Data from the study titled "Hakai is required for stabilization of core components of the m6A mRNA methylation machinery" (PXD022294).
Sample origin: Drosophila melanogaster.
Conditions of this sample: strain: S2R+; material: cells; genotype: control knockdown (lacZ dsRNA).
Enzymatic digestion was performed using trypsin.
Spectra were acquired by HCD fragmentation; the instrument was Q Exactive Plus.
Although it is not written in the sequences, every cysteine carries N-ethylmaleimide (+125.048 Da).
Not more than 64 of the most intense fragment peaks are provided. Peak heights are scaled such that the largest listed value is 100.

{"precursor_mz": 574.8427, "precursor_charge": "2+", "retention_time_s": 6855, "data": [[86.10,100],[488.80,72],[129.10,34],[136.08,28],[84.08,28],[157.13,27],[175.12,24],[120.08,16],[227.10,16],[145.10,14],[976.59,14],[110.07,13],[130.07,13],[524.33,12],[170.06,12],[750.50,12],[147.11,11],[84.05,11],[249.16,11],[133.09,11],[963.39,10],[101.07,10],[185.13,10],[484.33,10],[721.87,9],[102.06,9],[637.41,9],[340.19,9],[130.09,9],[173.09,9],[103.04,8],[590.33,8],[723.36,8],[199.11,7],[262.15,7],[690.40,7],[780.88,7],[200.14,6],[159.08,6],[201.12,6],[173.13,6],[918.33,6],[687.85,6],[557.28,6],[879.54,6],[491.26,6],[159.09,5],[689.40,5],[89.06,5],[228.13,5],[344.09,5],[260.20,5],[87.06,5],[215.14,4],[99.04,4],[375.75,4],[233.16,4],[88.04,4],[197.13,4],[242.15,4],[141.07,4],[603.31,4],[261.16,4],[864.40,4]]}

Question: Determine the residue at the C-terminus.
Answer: It is arginine (R).

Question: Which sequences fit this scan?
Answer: TAPELIHVLR (99%)

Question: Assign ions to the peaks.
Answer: 86.10 -> imm(L/I), 488.80 -> y8++, 175.12 -> y1+, 145.10 -> a2+, 976.59 -> y8+, 110.07 -> imm(H), 524.33 -> y4+, 750.50 -> y6+, 84.05 -> imm(E-H2O), 102.06 -> imm(E), 637.41 -> y5+, 340.19 -> PEL internal, 173.09 -> b2+, 590.33 -> PELIH internal, 879.54 -> y7+, 689.40 -> PELIHV internal, 375.75 -> y6++, 242.15 -> a3+

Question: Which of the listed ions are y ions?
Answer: y1, y4, y5, y6, y7 and y8.

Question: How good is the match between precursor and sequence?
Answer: Theoretical m/z 574.8429; mass error -0.4 ppm.

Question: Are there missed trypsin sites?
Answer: No.

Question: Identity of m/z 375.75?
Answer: You are looking at y6++ at m/z 375.75, which corresponds to the last 6 residues (LIHVLR), charge 2+.